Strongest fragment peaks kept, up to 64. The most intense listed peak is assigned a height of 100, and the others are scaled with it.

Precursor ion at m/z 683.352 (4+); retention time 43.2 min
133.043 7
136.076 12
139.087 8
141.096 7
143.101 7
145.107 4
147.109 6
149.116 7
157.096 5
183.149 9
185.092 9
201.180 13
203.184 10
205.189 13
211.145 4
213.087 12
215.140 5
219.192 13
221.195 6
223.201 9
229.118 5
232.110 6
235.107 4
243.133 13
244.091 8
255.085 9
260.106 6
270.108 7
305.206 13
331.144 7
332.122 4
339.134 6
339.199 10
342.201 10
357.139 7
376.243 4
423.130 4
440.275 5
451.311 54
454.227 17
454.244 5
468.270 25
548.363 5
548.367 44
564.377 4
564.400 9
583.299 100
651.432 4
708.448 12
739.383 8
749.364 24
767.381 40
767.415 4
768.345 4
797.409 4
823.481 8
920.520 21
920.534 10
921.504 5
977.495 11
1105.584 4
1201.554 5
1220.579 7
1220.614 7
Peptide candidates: {"[iTRAQ8plex]-YDPSPLQDFC[Carbamidomethyl]VALPDGSIK[iTRAQ8plex]": "99%"}
Calculated mass: 2729.4196 Da
Bonds covered: 11 of 18
Neutral mass: 2729.379 Da
Termini: one end was not made by the enzyme
Order not shown by the fragments: P3-S4, P5-Q7, F9-L13
Annotated peaks: 451.311 [y1] | 564.400 [y2] | 651.432 [y3] | 708.448 [y4] | 823.481 [y5] | 920.534 [y6] | 468.270 [b1] | 583.299 [b2] | 767.381 [b4] | 1105.584 [b7] | 1220.614 [b8] | 749.364 [b4-H2O] | 440.275 [a1] | 157.096 [int. PS-CO] | 183.149 [int. PL-CO] | 185.092 [int. PS] | 211.145 [int. PL] | 213.087 [int. DP] | 232.110 [int. C[Carbamidomethyl]V-CO] | 244.091 [int. QD] | 260.106 [int. C[Carbamidomethyl]V] | 270.108 [int. PDG] | 331.144 [int. C[Carbamidomethyl]VA] | 339.199 [int. PLQ] | 357.139 [int. PDGS] | 423.130 [int. DFC[Carbamidomethyl]] | 454.227 [int. PLQD] | 133.043 [imm C(cam)] | 136.076 [imm Y]

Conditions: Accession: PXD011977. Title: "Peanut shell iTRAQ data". Species: Arachis hypogaea. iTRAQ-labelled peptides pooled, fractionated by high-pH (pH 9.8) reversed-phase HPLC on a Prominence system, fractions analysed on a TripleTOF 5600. Sample details: run type: fraction series; material: shell; extract: high-pH reversed-phase peptide fraction; itraq channels: mixed treatment conditions. The proteins underwent trypsin digestion. Instrument for these spectra: TripleTOF 5600.